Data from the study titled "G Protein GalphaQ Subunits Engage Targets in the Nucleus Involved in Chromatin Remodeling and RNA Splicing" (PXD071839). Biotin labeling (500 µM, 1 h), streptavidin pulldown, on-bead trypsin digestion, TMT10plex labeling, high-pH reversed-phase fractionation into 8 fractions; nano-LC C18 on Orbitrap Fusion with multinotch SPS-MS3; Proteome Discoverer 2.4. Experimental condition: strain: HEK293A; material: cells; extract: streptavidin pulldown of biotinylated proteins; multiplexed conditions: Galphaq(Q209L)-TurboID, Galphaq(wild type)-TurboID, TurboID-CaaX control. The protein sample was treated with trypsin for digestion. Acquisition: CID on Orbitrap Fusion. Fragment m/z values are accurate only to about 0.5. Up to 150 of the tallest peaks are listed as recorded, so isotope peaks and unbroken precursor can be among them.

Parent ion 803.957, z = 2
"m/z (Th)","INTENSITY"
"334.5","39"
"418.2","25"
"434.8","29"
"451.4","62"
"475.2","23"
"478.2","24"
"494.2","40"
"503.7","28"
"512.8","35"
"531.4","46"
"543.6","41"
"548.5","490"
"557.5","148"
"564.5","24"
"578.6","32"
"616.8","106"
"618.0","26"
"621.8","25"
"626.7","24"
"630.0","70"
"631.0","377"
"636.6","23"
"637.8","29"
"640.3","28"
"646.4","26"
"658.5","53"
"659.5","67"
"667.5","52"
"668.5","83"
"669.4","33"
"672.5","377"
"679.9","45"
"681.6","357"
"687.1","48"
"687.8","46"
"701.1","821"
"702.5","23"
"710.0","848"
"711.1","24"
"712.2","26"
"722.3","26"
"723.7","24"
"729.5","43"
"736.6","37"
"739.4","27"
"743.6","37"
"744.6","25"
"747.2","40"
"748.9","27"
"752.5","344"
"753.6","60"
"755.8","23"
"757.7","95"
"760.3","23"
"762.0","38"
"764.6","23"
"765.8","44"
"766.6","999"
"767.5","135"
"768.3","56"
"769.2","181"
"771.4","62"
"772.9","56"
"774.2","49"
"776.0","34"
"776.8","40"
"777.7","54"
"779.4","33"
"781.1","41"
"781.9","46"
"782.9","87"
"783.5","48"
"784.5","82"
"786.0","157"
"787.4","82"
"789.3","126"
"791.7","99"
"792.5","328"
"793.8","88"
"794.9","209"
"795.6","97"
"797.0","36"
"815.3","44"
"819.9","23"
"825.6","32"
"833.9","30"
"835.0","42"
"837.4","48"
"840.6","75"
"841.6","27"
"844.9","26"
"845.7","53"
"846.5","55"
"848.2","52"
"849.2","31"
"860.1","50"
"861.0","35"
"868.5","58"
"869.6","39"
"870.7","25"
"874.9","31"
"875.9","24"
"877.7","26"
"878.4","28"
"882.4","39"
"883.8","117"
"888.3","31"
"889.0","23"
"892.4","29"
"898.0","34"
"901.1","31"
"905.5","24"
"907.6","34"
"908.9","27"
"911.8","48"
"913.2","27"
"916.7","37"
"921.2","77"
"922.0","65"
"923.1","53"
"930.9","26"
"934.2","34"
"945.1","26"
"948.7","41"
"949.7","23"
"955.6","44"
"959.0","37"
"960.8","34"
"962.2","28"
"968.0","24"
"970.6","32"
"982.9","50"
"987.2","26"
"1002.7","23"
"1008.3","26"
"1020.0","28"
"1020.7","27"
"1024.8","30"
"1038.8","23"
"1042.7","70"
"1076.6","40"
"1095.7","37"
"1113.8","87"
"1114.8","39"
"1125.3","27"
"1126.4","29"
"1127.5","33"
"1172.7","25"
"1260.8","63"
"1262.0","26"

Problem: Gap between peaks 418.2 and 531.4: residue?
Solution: The match is leucine or isoleucine (L/I): gap 113.2, residue mass 113.1.

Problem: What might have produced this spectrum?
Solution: [+304.2071]-LIHVTSSAFTGLG [very strong]

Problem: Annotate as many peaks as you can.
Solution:
b1	418.2
y5	494.2
b2	531.4
b8^2	557.5
b9^2	631.0
b3	668.5
b3+i	669.4
b10^2	681.6
b11^2	710.0
b12-18^2	757.7
b12^2	766.6
p-18^2	794.9
b5	868.5
b5+i	869.6
b6	955.6
y11	1076.6
b8	1113.8
b8+i	1114.8
b9	1260.8

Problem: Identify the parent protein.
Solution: Unconventional myosin-XIX (MYO19, Q96H55), residues 958 to 970.

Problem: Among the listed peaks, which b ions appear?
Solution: b1, b2, b3, b5, b6, b8, b9, b10, b11 and b12.

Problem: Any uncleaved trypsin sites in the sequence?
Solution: The peptide contains none.